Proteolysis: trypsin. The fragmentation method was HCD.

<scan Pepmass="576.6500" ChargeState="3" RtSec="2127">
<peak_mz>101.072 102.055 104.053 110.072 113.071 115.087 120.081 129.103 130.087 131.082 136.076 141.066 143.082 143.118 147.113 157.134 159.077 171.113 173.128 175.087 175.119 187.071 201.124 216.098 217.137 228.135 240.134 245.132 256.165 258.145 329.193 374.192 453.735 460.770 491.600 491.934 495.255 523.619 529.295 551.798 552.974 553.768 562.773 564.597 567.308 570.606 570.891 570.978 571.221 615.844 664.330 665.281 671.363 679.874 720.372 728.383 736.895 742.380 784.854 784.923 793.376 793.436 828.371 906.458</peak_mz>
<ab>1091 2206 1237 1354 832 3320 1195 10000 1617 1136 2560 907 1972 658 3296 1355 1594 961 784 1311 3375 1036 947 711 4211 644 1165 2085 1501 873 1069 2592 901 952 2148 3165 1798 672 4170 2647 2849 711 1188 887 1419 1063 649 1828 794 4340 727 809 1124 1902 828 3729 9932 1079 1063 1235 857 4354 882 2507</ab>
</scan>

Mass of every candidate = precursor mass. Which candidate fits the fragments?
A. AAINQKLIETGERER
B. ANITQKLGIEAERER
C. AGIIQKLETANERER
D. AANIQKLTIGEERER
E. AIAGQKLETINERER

Choose A, AAINQKLIETGERER. The b and y ions that match come to 10 for A, 1 for B, 1 for C, 7 for D and 3 for E.

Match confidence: 99%
Peak assignments: 736.895 is y12^2+, 793.436 is y13^2+, 615.844 is y10^2+, 529.295 is y13^3+, 728.383 is y12-17^2+, 175.119 is y1, 115.087 is a2, 491.934 is y12^3+ isotope, 552.974 is y14^3+, 551.798 is y9^2+, 374.192 is y6^2+, 102.055 is immonium E, 491.600 is y12^3+, 143.082 is b2, 679.874 is y11^2+, 570.978 is precursor-17^3+, 495.255 is y8^2+, 256.165 is b3, 784.923 is y13-17^2+, 671.363 is y11-17^2+, 101.072 is immonium Q